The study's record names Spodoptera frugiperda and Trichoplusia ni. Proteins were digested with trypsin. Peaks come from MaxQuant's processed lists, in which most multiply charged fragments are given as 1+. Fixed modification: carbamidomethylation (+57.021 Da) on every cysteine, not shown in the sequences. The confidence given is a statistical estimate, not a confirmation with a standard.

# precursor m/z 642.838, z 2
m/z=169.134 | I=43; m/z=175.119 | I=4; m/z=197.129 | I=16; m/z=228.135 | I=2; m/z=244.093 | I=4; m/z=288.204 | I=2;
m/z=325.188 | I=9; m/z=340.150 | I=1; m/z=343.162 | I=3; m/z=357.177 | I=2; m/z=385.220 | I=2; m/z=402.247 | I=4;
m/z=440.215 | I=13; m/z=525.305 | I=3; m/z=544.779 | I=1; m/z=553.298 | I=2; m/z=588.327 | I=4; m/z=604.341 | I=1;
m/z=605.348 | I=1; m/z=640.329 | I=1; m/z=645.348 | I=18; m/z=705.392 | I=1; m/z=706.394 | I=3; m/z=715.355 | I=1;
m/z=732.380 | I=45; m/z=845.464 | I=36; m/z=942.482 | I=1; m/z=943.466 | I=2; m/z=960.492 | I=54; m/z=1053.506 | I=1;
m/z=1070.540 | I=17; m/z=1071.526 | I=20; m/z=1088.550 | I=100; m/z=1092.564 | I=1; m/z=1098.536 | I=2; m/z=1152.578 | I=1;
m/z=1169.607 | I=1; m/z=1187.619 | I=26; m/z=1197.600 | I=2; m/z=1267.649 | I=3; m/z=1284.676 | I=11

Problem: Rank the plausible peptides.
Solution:
1. PVQDLSGWNIR (0.99)

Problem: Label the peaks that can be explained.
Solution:
175.119,y1 +R
288.204,y2 +I
402.247,y3 +N
588.327,y4 +W
645.348,y5 +G
732.380,y6 +S
845.464,y7 +L
960.492,y8 +D
1088.550,y9 +Q
544.779,y9++
1187.619,y10 +V
197.129,b2 +PV
325.188,b3 +Q
440.215,b4 +D
553.298,b5 +L
640.329,b6 +S
385.220,y3-NH3
715.355,y6-NH3
942.482,y8-H2O
943.466,y8-NH3
1070.540,y9-H2O
1071.526,y9-NH3
1169.607,y10-H2O
169.134,a2
525.305,a5
1284.676,p
228.135,int. VQ
244.093,int. QD
343.162,int. VQD
357.177,int. QDL

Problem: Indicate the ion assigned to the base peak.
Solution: m/z 1088.550 = y9; the last 9 residues (QDLSGWNIR), charge 1+.

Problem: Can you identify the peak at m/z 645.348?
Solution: The signal at m/z 645.348 corresponds to y5, namely the last 5 residues (GWNIR), charge 1+.

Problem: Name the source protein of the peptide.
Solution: Protein RCC2 homolog (LOC118279904, A0A9R0ERM9, Spodoptera frugiperda), residues 395 to 405; number of other genes with the same peptide: 2.